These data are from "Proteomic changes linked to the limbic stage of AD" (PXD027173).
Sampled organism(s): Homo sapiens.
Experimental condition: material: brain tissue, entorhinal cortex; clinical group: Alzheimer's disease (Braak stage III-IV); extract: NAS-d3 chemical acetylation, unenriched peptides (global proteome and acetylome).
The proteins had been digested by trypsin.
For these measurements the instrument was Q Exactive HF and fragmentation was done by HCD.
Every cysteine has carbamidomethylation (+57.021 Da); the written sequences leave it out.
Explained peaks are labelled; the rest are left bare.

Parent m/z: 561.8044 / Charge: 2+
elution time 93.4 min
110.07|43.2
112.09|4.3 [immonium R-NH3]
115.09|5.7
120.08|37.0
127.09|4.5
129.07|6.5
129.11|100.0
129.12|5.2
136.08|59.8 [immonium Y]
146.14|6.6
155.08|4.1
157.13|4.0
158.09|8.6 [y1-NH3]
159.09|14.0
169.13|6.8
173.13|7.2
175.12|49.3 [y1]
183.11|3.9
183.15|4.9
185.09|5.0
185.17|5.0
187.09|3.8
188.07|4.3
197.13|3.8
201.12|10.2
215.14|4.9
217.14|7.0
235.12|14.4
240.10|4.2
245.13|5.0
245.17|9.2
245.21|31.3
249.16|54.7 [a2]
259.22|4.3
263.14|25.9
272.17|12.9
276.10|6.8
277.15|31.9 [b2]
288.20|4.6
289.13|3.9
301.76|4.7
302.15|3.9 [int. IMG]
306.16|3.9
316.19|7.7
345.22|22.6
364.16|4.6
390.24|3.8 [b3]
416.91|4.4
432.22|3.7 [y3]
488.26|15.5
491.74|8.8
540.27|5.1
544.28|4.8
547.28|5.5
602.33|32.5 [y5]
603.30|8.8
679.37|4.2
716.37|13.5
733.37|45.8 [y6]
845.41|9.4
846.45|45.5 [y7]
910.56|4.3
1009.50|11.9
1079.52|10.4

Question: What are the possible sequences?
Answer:
#1 IYIMGIQER	very strong, 99%

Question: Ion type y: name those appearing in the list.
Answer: y1, y3, y5, y6 and y7.

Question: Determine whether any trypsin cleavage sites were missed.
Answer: No missed sites.

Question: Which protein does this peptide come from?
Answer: NAD-dependent malic enzyme, mitochondrial (ME2, P23368), residues 83 to 91.